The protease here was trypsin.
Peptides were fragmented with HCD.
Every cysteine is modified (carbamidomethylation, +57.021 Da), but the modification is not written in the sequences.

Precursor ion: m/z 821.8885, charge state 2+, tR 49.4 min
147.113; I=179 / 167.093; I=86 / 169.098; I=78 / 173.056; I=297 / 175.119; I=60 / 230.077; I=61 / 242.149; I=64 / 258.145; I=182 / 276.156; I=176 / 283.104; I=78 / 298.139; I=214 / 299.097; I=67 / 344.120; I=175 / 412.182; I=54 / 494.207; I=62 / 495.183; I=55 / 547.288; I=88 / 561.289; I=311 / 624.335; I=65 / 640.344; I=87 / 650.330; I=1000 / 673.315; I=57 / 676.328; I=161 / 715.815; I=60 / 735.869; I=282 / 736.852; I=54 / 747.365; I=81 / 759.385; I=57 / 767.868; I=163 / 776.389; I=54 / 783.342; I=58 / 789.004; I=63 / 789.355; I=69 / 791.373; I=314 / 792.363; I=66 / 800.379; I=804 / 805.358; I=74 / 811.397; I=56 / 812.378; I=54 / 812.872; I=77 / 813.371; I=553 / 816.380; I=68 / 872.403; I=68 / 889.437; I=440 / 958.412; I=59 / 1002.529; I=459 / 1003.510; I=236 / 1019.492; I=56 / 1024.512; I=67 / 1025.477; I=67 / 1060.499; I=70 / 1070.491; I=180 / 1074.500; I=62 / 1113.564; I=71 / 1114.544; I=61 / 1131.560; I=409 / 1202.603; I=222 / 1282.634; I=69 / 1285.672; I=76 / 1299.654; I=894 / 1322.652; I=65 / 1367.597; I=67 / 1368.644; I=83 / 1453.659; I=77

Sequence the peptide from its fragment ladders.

The precursor has m/z 821.8885 and charge 2+, which gives a neutral mass of 1641.762 Da.

From a start of water plus a proton (19.018), the y ions read from the C-terminal end:
y1 147.113: +128.095 = K
y2 276.156: +129.043 = E
y4 547.288: +271.132 = a mass that would fit D + R
y5 676.328: +129.040 = E
y7 889.437: +213.109 = a mass that would fit G + R, or N + V
y8 1002.529: +113.092 = L/I
y9 1131.560: +129.031 = E
y10 1202.603: +71.043 = A
y11 1299.654: +97.051 = P
Difference between MH+ and the last y ion: 343.12 = an unread stretch

From the N-terminus, the b series, with one proton (1.007) as its origin:
b? 173.056: +172.049 = a mass that would fit D + G
b? 230.077: +57.021 = G
b? 344.120: +114.043 = N

From these steps alone: <gap 172.049>GNPAEL<gap 213.109>E<gap 271.132>EK. Each L may be isoleucine.

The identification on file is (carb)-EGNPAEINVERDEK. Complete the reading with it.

(carb)-E weighs 172.048, for the gap of 172.049.
NV weighs 213.111, for the gap of 213.109.
RD weighs 271.128, for the gap of 271.132.
Total: 1641.759 Da calculated, 1641.762 Da from the precursor.

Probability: 0.99
Peak labels: 650.330 is y11^2+, 1299.654 is y11, 813.371 is precursor-NH3^2+, 1002.529 is y8, 889.437 is y7, 1131.560 is y9, 173.056 is b1, 735.869 is y13^2+, 1202.603 is y10, 298.139 is int(PAE), 258.145 is y2-H2O, 147.113 is y1, 276.156 is y2, 344.120 is b3, 676.328 is y5, 547.288 is y4, 169.098 is int(PA), 1113.564 is y9-H2O, 1282.634 is y11-NH3, 872.403 is y7-NH3, 624.335 is int(PAEINV), 230.077 is b2, 1114.544 is y9-NH3, 495.183 is b5-NH3, 412.182 is int(NPAE)